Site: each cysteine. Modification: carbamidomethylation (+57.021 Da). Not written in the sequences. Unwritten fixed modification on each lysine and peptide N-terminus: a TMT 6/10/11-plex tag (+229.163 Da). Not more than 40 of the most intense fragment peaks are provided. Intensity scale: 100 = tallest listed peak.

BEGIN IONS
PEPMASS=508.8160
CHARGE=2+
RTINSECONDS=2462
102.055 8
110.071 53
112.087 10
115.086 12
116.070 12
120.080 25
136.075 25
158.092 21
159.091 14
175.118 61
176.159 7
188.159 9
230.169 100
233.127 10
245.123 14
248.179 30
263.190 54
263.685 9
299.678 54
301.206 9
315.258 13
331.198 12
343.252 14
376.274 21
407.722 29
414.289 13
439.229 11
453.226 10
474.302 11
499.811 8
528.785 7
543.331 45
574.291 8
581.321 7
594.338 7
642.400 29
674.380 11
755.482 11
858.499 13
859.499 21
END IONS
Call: LAEVLSR (prob. 99%)
Calculated mass: 1015.6229 Da | Bonds covered: 6 of 6 | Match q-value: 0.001 | Measured neutral mass: 1015.617 Da | Residues whose order the peaks leave open: none
Assignments:
ion	m/z
immonium E	102.055
immonium R-NH3	112.087
y1-NH3	158.092
y1	175.118
whole tag	230.169
y2-NH3	245.123
a1	315.258
b1	343.252
b2	414.289
y4	474.302
precursor-H2O++	499.811
b3	543.331
b4	642.400
y6	674.380
b5	755.482

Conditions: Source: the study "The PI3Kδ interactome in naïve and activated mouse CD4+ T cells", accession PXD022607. Source species: Mus musculus. Sample details: material: CD4+ T cell blasts; extract: streptavidin affinity purification; mixed: p110δ-AviTag vs control pull-down, unstimulated vs TCR-stimulated. Proteolysis: trypsin. Tandem mass spectra were obtained on Q Exactive Plus by means of HCD fragmentation.